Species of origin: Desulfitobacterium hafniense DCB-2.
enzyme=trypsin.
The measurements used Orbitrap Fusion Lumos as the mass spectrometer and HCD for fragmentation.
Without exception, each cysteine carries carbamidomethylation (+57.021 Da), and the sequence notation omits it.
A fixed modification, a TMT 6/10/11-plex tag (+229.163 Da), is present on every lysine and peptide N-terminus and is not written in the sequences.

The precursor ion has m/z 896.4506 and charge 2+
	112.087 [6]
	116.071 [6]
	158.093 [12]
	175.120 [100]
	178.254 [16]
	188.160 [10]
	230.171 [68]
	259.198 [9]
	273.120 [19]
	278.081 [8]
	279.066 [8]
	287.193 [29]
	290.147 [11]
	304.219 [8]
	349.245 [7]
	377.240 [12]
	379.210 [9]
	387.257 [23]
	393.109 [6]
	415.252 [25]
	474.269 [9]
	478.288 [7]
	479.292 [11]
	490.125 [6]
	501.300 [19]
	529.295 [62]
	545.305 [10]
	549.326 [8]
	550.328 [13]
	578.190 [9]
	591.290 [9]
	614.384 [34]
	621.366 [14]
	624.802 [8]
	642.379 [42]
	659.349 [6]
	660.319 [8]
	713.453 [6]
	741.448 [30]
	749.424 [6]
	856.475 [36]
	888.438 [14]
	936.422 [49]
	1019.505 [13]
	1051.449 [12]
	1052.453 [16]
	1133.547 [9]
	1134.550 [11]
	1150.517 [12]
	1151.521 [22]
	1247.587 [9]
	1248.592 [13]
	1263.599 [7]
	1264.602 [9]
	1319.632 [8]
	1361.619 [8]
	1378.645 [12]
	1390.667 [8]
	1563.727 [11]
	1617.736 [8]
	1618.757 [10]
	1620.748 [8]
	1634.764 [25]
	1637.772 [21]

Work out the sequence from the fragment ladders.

For the precursor at m/z 896.4506 in charge state 2+, the neutral mass is 1790.887 Da.

The y-ion series, read from the C-terminus, with a start of 19.018 (water plus a proton):
y1 175.120: +156.102 = R
y2 290.147: +115.027 = D
y4 474.269: +184.122 = a gap consistent with A + L/I
y5 545.305: +71.036 = A
y6 659.349: +114.044 = N
y? 936.422: +277.073 = a gap of unknown composition
y? 1051.449: +115.027 = D
y? 1150.517: +99.068 = V
y? 1263.599: +113.082 = L/I
From the final y ion to the full peptide (MH+): 528.29 = a gap of unknown composition

From the N-terminus, the b series, with one proton (1.007) as its origin:
b1 287.193: +286.186 = G with the terminal +229.16
b2 415.252: +128.059 = Q
b3 529.295: +114.043 = N
b4 642.379: +113.084 = L/I
b5 741.448: +99.069 = V
b6 856.475: +115.027 = D
b7 1019.505: +163.030 = M(+31.99)
b8 1133.547: +114.042 = N
b9 1247.587: +114.040 = N

These singly charged ions give only part of the sequence: GQNLVDM[+31.9898]NNA[184.122]DR. Leu and Ile weigh the same, so both are written L.

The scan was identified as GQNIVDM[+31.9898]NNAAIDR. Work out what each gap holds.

- AI: calculated 184.121, observed 184.122
Its calculated mass is 1790.878 Da, and the precursor gives 1790.887.

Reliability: fairly high, 90%
What each peak is:
175.12,y1
230.17,cleaved tag
529.30,b3
936.42,y8
642.38,b4
856.48,b6
614.38,a4
741.45,b5
287.19,b1
415.25,b2
387.26,a2
273.12,y2-NH3
501.30,a3
1052.45,y9 isotope
1019.51,b7
1051.45,y9
1150.52,y10
158.09,y1-NH3
290.15,y2
1134.55,b8 isotope
545.31,y5
1133.55,b8
474.27,y4
259.20,a1
1264.60,y11 isotope
1247.59,b9
279.07,int(DM[+31.9898])
278.08,int(M[+31.9898]N)
1263.60,y11
659.35,y6
112.09,imm. R-NH3
713.45,a5
393.11,int(DM[+31.9898]N)